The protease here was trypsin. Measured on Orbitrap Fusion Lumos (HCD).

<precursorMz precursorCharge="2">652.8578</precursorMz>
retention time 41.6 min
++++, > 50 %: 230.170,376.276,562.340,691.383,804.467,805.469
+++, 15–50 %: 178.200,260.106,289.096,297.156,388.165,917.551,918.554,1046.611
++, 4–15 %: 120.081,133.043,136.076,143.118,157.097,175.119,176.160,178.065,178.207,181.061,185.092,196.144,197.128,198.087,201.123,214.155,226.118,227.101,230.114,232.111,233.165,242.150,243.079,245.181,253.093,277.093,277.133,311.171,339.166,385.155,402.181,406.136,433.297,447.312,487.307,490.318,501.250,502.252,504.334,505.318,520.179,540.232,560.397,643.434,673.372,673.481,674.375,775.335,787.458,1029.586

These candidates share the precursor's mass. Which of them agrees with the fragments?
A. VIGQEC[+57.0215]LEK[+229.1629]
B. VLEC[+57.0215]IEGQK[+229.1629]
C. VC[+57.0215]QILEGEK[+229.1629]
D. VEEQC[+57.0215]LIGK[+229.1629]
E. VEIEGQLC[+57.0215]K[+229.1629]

Answer: C

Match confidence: 0.99
Identified fragments: {"133.043": "immonium C(cam)", "214.155": "int QI-CO", "230.170": "cleaved tag", "232.111": "a2", "242.150": "int QI", "260.106": "b2", "289.096": "int C[+57.0215]Q", "376.276": "y1", "388.165": "b3", "402.181": "int C[+57.0215]QI", "487.307": "y2-H2O", "501.250": "b4", "505.318": "y2", "562.340": "y3", "673.372": "y4-H2O", "691.383": "y4", "804.467": "y5", "917.551": "y6"}